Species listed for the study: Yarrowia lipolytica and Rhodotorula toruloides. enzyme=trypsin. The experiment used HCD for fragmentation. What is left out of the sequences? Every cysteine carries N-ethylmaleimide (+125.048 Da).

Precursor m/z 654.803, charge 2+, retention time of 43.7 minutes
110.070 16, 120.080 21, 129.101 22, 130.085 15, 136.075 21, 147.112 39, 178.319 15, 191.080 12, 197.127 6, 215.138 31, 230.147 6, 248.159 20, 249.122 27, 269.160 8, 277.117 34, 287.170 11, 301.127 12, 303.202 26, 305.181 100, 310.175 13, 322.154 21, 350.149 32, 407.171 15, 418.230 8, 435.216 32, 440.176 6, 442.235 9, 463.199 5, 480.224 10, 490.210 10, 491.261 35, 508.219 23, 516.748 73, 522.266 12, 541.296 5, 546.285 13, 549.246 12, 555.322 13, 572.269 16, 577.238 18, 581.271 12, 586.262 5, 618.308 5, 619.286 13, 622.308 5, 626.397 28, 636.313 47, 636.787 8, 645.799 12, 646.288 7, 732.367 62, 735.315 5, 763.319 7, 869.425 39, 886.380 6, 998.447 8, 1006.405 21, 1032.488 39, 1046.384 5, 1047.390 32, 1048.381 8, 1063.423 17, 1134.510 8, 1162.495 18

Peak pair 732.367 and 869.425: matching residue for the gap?
The two peaks differ by 137.058; this matches histidine (H), residue mass 137.059.

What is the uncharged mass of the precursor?
(m/z − 1.00728) × 2 = 1307.591 Da.

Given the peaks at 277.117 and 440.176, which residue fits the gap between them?
The observed gap, 163.059, agrees with the residue mass of tyrosine (Y), 163.063.

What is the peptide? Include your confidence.
FEYHWQDGVK
Probability correct: 0.99
Alternatives: -

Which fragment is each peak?
y1 (147.112), y3 (303.202), y4 (418.230), y5 (546.285), y6 (732.367), y7 (869.425), y7^2+ (435.216), y8 (1032.488), y8^2+ (516.748), y9^2+ (581.271), b2 (277.117), b3 (440.176), b4 (577.238), b5 (763.319), b7 (1006.405), b8 (1063.423), b9 (1162.495), y1-H2O (129.101), y1-NH3 (130.085), y9-H2O^2+ (572.269), a2 (249.122), a4 (549.246), p-H2O^2+ (645.799), p-NH3^2+ (646.288), int YH (301.127), imm H (110.070), imm F (120.080), imm Y (136.075)

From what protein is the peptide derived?
RHTO0S09e04060g1_1 (RHTO0S_09e04060g, A0A061B4K4, Rhodotorula toruloides), residues 98 to 107 (other genes whose proteins hold it: 3).

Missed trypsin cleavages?
No missed cleavages.